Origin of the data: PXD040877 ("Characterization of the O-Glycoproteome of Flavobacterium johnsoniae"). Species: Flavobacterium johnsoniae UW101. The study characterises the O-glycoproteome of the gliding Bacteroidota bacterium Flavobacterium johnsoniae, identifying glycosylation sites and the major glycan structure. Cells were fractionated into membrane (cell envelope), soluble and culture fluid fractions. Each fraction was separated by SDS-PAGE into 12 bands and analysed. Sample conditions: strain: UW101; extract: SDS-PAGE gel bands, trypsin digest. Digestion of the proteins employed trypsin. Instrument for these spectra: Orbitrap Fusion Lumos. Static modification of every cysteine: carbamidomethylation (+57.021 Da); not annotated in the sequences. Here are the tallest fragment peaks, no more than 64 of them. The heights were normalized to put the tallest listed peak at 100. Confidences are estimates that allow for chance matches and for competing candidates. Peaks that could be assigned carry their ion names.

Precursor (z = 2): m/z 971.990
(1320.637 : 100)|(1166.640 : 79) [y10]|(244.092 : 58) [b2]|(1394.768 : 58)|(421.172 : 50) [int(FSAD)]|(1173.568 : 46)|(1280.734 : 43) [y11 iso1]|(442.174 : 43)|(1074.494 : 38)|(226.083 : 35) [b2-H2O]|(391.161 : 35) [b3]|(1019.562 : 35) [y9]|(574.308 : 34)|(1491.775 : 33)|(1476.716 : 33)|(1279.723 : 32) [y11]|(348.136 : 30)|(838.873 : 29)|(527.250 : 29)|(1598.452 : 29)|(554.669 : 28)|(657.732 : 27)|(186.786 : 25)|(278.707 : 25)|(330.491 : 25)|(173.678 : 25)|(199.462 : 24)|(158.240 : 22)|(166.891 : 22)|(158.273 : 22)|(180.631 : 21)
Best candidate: ENFSADIFNSDTITLKK
Reliability: fairly confident, 90%
Molecular formula: C86H135N21O30 | Theoretical neutral mass: 1941.9684 Da | Intensity explained: 32% | Cleavages seen: 5 of 16 | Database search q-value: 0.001 | Protein's organism: Flavobacterium johnsoniae | Precursor neutral mass: 1941.965 Da | Stretches of unproven order: E1-N2, S4-D6, N9-K17